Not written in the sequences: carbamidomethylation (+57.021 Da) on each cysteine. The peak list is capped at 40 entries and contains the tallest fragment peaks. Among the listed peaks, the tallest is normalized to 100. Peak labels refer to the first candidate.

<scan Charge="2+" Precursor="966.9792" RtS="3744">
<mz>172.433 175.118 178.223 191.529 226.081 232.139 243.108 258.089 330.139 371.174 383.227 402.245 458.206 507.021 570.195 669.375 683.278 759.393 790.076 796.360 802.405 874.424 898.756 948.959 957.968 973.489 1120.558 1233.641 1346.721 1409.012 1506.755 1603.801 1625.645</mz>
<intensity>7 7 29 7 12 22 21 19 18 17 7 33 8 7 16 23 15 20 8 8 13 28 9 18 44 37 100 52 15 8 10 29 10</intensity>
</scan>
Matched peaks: 175.118 is y1, 232.139 is y2, 402.245 is y4, 759.393 is y7, 874.424 is y8, 973.489 is y9, 1120.558 is y10, 1233.641 is y11, 1346.721 is y12, 1506.755 is y13, 1603.801 is y14, 802.405 is y14++, 243.108 is b2, 330.139 is b3, 226.081 is b2-NH3, 570.195 is b5-NH3, 683.278 is b6-NH3, 796.360 is b7-NH3, 957.968 is precursor-H2O++, 258.089 is int. PC, 371.174 is int. PCI, 458.206 is int. SPCI
What it could be:
  QNSPCIIFVDEIDAVGR	99%
Calculated mass: 1931.9411 Da; Matched intensity: 80%; Cleavages seen: 12 of 16; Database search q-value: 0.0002; Source protein: ATP-dependent zinc metalloprotease FtsH (ftsH, I7GG40); Location: 253-269

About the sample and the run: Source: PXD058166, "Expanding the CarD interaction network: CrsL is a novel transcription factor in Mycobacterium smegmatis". The sample originates from Mycolicibacterium smegmatis. Conditions of this sample: material: cells; genotype: CarD-FLAG; treatment: anhydrotetracycline induction; dose: 1 ng/mL anhydrotetracycline; time: stationary phase (24 h); medium: Middlebrook 7H9 with 0.2% glycerol and 0.05% Tween 80; extract: anti-FLAG immunoprecipitation eluate. The peptides come from proteins digested with trypsin. Instrument: Orbitrap Fusion Lumos (fragmentation by HCD).